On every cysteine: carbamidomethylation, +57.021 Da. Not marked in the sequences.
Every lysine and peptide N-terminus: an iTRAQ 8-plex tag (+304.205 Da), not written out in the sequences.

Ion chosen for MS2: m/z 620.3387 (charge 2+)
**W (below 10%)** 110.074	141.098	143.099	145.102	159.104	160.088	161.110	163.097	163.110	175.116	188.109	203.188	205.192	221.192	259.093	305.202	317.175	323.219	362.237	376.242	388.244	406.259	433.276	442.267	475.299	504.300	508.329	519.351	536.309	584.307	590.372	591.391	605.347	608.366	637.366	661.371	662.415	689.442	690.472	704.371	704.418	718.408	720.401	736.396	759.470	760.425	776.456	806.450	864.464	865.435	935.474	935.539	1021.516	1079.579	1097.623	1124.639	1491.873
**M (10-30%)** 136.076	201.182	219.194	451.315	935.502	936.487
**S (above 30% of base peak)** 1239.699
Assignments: y1 +R at 175.12 | y4 +FLT at 536.31 | y6 +EA at 736.40 | y7 +Q at 864.46 | b1 +A at 376.24 | b2 +Q at 504.30 | b4 +EA at 704.37 | a3 at 605.35 | whole tag at 305.20
Suggested sequence: AQEAFLTR [good]
PTMs: only the fixed ones; Molecular formula: C48[13C]7H90N15[15N]O16; Observed mass: 1238.663 Da; Order taken from the database: E3-A4, F5-T7

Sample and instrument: Sample: Arachis hypogaea. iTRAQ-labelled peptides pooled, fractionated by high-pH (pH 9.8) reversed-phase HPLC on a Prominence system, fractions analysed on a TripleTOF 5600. Recorded for this sample: run type: fraction series; material: shell; extract: high-pH reversed-phase peptide fraction; itraq channels: mixed treatment conditions. Peptides were produced with trypsin as the protease. Acquisition instrument: TripleTOF 5600.